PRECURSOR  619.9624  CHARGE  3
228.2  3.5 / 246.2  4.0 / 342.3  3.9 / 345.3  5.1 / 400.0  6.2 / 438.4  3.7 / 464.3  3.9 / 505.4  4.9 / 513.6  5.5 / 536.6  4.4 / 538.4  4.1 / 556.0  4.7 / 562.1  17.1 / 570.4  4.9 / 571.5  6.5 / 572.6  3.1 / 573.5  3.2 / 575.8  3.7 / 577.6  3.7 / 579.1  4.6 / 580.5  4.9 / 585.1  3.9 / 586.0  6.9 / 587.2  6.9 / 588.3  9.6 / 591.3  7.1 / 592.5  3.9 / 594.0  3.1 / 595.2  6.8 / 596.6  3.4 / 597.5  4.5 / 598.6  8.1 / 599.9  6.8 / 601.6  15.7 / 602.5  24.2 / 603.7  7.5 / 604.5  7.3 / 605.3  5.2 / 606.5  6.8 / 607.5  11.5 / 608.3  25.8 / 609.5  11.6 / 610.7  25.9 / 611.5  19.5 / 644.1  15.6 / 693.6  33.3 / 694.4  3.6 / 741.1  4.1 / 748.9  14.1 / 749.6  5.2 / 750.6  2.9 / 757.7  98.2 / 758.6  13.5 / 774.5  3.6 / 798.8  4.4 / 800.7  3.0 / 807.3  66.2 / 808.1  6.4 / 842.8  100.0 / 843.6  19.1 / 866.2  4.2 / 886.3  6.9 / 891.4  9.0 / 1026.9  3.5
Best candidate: SSAVQVDEDEPEEKPAK
Certainty: 0.99
Other possibilities: none close
Formula: C77H124N20O33
Calculated monoisotopic mass: 1856.8640 Da
Precursor error: +0.8 ppm
Intensity explained: 46%
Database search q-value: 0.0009
Protein match: Mitochondrial proton/calcium exchanger protein (SELMODRAFT_451568, D8RVZ0)
Precursor neutral mass: 1856.865 Da
Residues the ladder does not order: V6-D9, E10-K17
Annotated peaks: 246.2 = b3, 345.3 = b4, 464.3 = y8++, 562.1 = y15+++, 644.1 = y11++ or b12++, 693.6 = y12++, 757.7 = y13++, 807.3 = y14++, 842.8 = y15++

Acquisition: The biological source of the sample is Selaginella moellendorffii. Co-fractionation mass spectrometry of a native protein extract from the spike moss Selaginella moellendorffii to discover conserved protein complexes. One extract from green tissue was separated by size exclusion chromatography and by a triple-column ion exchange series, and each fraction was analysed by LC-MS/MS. Sample conditions: run type: fraction series; material: green tissue; extract: native protein extract, size exclusion chromatography; fraction: SEC fraction 12. The peptides result from digestion with trypsin. Instrument = Orbitrap Fusion Lumos. Fragment masses are of low resolution, good to about 0.5 m/z.